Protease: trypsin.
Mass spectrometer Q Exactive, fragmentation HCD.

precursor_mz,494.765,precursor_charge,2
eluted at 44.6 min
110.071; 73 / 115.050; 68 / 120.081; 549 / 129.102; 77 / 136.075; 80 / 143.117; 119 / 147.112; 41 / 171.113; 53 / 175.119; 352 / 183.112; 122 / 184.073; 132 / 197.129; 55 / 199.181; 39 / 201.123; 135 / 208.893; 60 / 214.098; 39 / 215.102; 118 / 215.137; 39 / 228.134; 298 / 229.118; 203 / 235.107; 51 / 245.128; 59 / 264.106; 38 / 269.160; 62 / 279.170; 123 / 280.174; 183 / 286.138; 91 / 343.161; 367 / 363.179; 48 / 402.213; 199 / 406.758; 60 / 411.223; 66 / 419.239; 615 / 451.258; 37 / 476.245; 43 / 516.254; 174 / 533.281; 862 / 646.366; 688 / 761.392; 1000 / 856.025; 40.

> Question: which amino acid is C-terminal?
R, that is, arginine.

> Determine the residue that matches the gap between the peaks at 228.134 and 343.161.
Spacing 115.027 -> aspartate (D), residue mass 115.027.

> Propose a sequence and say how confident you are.
GGLDINPFR
Certainty: confident
Next best: none in contention

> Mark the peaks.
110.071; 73 [n/a] / 115.050; 68 [b(2)] / 120.081; 549 [immonium F] / 129.102; 77 [n/a] / 136.075; 80 [n/a] / 143.117; 119 [internal GL-CO] / 147.112; 41 [n/a] / 171.113; 53 [internal GL] / 175.119; 352 [y(1)] / 183.112; 122 [n/a] / 184.073; 132 [n/a] / 197.129; 55 [n/a] / 199.181; 39 [n/a] / 201.123; 135 [internal LD-CO] / 208.893; 60 [n/a] / 214.098; 39 [n/a] / 215.102; 118 [n/a] / 215.137; 39 [n/a] / 228.134; 298 [b(3)] / 229.118; 203 [internal LD] / 235.107; 51 [n/a] / 245.128; 59 [internal PF] / 264.106; 38 [n/a] / 269.160; 62 [n/a] / 279.170; 123 [n/a] / 280.174; 183 [n/a] / 286.138; 91 [internal GLD] / 343.161; 367 [b(4)] / 363.179; 48 [n/a] / 402.213; 199 [y(3)-NH3] / 406.758; 60 [n/a] / 411.223; 66 [n/a] / 419.239; 615 [y(3)] / 451.258; 37 [n/a] / 476.245; 43 [n/a] / 516.254; 174 [y(4)-NH3] / 533.281; 862 [y(4)] / 646.366; 688 [y(5)] / 761.392; 1000 [y(6)] / 856.025; 40 [n/a].

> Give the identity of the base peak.
That's y(6) at m/z 761.392, in other words the last 6 residues (DINPFR), charge 1+.